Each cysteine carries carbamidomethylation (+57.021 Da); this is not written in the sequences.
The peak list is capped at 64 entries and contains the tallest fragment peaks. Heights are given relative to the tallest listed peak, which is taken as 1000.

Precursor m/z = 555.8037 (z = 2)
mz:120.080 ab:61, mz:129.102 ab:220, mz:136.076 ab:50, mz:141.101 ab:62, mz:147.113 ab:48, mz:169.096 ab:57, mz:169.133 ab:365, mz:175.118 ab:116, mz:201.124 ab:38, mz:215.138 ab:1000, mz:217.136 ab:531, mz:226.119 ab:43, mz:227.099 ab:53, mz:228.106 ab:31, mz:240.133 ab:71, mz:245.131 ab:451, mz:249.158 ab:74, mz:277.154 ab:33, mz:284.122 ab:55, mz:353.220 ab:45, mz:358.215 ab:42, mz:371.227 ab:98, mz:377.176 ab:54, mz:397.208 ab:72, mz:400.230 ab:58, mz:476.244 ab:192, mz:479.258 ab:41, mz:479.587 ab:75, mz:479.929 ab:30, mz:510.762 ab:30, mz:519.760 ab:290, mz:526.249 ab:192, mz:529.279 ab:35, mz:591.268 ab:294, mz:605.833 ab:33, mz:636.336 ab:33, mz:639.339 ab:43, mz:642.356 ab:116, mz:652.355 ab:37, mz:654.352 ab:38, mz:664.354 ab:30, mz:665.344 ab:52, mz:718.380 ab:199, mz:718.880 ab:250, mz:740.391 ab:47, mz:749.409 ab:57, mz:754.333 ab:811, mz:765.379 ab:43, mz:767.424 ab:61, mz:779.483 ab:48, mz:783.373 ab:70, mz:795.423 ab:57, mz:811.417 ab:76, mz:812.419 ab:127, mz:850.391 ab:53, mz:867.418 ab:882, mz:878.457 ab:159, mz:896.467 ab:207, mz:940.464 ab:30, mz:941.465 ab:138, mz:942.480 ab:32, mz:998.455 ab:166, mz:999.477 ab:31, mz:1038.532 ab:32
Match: EKLPGELEPV (0.80)
Identified fragments: 215.138 is y2; 371.227 is b3; 767.424 is b7; 896.467 is b8; 240.133 is b2-H2O; 353.220 is b3-H2O; 636.336 is b6-H2O; 749.409 is b7-H2O; 878.457 is b8-H2O; 284.122 is internal PGE; 397.208 is internal LPGE; 526.249 is internal PGELE

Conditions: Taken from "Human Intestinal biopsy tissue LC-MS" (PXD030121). Sample species: Homo sapiens. The sample was digested using trypsin. Acquired on Orbitrap Exploris 480 with HCD.